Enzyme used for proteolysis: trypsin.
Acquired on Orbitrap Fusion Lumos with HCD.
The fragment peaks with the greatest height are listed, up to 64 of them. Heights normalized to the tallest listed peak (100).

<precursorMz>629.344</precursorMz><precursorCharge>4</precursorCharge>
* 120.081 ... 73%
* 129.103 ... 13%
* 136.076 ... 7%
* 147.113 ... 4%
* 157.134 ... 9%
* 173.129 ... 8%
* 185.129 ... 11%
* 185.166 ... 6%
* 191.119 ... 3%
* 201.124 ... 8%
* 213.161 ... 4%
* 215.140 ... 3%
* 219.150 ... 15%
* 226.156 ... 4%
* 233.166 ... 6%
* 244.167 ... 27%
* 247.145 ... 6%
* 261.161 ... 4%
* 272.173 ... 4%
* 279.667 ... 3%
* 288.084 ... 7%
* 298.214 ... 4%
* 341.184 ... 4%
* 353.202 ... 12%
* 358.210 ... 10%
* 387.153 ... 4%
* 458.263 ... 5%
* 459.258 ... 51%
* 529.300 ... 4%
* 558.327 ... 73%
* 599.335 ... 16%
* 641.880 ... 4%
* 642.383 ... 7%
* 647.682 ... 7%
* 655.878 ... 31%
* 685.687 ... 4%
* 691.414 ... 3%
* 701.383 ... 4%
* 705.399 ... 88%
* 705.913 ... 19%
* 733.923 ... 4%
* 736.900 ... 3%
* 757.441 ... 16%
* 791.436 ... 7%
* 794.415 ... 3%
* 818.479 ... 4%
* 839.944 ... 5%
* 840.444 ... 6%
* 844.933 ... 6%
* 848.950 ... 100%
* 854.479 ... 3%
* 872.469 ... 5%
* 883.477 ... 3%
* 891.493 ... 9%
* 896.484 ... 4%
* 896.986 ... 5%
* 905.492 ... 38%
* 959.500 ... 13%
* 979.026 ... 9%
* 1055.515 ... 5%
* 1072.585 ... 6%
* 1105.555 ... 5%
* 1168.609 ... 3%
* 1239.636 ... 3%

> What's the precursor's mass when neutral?
That works out to 2513.347 Da: (m/z − 1.00728) × 4.

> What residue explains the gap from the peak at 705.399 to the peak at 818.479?
A difference of 113.080 is observed; it matches leucine or isoleucine (L/I), residue mass 113.084.

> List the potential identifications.
KLTDAIGDRVQLVGDDLFVTNPK
Confidence in the match: high
Close rivals: none

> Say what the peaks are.
120.08 immonium F, 129.10 y1-H2O, 147.11 y1, 157.13 internal-AI-CO, 173.13 internal-VT-CO, 185.13 internal-AI, 185.17 internal-LV-CO, 201.12 internal-VT, 213.16 internal-LV, 215.14 internal-LT, 219.15 internal-FV-CO, 226.16 y2-H2O, 233.17 internal-LF-CO, 244.17 y2, 247.15 internal-FV, 261.16 internal-LF, 279.67 y5²⁺, 288.08 internal-GDD, 341.18 y3-NH3, 353.20 y6²⁺, 358.21 y3, 387.15 internal-VGDD, 458.26 b4, 459.26 y4, 529.30 b5, 558.33 y5, 599.34 b11²⁺, 642.38 b6, 655.88 b12²⁺, 705.40 y6, 733.92 b14²⁺, 791.44 b15²⁺, 818.48 y7, 839.94 b16-H2O²⁺, 840.44 b16-NH3²⁺, 848.95 b16²⁺, 896.48 b17-H2O²⁺, 896.99 b17-NH3²⁺, 905.49 b17²⁺, 979.03 b18²⁺, 1105.56 y10

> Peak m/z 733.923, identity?
It is b14²⁺ at m/z 733.923: the first 14 residues (KLTDAIGDRVQLVG), charge 2+.

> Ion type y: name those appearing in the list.
y1, y2, y3, y4, y5, y6, y7 and y10.

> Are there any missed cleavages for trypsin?
Cleavage was missed after K1 and R9, for a total of 2.